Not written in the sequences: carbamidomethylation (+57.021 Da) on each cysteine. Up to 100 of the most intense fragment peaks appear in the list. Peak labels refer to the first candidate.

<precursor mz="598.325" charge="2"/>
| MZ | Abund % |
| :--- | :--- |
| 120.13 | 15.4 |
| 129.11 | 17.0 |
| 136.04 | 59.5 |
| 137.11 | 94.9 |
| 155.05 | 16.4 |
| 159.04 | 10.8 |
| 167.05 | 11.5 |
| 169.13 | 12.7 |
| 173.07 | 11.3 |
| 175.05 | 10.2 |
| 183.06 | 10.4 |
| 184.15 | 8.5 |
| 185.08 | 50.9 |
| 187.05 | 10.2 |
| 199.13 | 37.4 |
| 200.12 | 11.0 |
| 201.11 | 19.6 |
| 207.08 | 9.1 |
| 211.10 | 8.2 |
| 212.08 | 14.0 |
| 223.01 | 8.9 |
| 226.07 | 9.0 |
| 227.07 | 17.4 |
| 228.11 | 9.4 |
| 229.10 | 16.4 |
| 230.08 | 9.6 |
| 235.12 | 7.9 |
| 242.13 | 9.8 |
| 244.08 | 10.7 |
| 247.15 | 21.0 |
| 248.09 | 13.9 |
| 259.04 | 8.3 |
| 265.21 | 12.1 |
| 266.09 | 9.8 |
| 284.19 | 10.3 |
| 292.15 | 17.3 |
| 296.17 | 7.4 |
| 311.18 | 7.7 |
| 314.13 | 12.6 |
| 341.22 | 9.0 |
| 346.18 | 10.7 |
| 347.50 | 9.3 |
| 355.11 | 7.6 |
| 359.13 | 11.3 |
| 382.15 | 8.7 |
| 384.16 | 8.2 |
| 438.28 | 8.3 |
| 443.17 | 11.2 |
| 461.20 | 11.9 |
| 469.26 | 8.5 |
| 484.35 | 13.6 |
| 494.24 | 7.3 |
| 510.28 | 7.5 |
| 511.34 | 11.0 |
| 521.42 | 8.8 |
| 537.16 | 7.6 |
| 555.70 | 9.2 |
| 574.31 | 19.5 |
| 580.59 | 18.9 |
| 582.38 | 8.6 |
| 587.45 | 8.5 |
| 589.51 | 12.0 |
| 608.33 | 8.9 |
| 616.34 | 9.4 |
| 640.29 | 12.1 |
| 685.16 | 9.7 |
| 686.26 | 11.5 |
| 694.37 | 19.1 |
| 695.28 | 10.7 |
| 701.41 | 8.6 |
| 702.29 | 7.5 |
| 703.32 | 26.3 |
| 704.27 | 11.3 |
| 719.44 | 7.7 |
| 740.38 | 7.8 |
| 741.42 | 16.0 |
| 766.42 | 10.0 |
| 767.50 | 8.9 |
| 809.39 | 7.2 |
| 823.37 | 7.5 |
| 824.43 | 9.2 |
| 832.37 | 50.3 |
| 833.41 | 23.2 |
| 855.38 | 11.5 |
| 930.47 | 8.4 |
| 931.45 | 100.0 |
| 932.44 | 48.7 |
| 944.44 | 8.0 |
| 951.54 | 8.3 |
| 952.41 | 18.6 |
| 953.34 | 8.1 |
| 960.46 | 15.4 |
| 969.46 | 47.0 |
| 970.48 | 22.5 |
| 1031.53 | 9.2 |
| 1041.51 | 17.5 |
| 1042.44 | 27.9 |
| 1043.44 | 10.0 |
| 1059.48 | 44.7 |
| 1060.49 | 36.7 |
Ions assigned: {"y1": 185.08, "y2": 314.13, "y3": 461.20, "y4": 574.31, "y5": 703.32, "y6": 832.37, "y7": 931.45, "y8": 1059.48, "b2": 265.21, "y1-H2O": 167.05, "y2-H2O": 296.17, "y3-H2O": 443.17, "y5-NH3": 686.26, "y8-H2O": 1041.51, "y8-NH3": 1042.44, "b2-H2O": 247.15, "b3-H2O": 346.18, "p-H2O++": 589.51, "immonium F": 120.13, "y5 isotope": 704.27, "y6 isotope": 833.41, "y7 isotope": 932.44, "y8-NH3 isotope": 1043.44, "y8 isotope": 1060.49}
Assignment: K[Label:13C(6)15N(2)]QVEELFER[Label:13C(6)15N(4)]
Chance of being right: 0.99
Modifications: a heavy SILAC label on K1 and a heavy SILAC label on R9; Formula: C40[13C]12H84N8[15N]6O17; Calculated monoisotopic mass: 1194.6364 Da; Share of listed intensity explained: 37%; Bond coverage: 8 of 8; Source protein: General transcription factor II-I (GTF2I, P78347); Location: 363-371; Organism: Homo sapiens; Residues the ladder does not order: none

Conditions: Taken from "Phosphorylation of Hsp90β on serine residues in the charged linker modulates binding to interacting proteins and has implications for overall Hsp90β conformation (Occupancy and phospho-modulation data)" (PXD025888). Species of origin: Homo sapiens. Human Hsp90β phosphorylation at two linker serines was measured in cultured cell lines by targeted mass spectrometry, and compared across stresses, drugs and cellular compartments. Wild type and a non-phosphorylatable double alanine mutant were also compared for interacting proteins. The instrument was Orbitrap Fusion. The fragment scans are low resolution (about ±0.5 m/z).